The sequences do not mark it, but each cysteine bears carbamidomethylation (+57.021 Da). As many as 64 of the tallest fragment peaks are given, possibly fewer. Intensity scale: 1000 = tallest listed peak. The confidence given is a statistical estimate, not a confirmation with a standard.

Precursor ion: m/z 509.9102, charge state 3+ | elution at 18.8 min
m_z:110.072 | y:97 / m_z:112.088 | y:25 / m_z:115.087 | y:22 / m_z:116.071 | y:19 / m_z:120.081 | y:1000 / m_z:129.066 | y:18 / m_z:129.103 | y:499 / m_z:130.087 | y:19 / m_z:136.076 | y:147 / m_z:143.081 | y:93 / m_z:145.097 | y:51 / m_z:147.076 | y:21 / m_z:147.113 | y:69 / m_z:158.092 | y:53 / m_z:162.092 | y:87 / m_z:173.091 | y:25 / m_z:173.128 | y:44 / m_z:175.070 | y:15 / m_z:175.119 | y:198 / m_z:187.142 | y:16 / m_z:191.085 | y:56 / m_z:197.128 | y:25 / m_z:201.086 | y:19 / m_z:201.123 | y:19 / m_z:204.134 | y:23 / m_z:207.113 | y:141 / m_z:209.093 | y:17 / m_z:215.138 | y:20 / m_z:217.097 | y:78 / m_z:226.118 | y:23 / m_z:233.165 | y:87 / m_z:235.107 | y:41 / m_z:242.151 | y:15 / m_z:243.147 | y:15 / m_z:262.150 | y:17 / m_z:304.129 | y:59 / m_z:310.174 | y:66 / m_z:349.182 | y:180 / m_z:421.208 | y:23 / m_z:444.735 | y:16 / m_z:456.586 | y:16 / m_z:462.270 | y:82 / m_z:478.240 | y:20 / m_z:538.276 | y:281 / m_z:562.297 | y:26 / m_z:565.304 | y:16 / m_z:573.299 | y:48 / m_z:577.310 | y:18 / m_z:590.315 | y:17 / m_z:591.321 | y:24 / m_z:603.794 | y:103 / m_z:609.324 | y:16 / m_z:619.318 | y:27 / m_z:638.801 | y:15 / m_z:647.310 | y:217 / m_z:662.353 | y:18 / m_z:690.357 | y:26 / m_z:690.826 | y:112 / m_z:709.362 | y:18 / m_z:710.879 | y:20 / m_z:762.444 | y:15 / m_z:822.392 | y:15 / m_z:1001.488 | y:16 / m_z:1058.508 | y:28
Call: FSSMGGGGGGRVTAMR
Match confidence: fairly high
Monoisotopic mass: 1526.7082 Da; Precursor mass error: +0.4 ppm; Matched intensity: 55%; Cleavages seen: 7 of 15; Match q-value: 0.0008; Protein match: Keratin, type I cytoskeletal 13 (LOC106564959, A0A1S3L844); Position in protein: 39-54; Precursor neutral mass: 1526.709 Da; Order not shown by the fragments: G5-R11, T13-M15
Fragment assignments: 175.119 is y1, 478.240 is y4, 577.310 is y5, 538.276 is y12^2, 603.794 is y13^2, 647.310 is y14^2, 690.826 is y15^2, 235.107 is b2, 158.092 is y1-NH3, 1001.488 is y11-NH3, 1058.508 is y12-NH3, 638.801 is y14-NH3^2, 217.097 is b2-H2O, 304.129 is b3-H2O, 207.113 is a2, 145.097 is int(TA-CO), 147.076 is int(SS-CO), 173.091 is int(TA), 173.128 is int(VT-CO), 175.070 is int(SS), 201.123 is int(VT), 112.088 is Imm-R-NH3, 120.081 is Imm-F

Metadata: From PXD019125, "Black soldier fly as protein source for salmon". The sample comes from Salmo salar. The peptides result from digestion with trypsin. How were the spectra acquired? On Q Exactive, using HCD.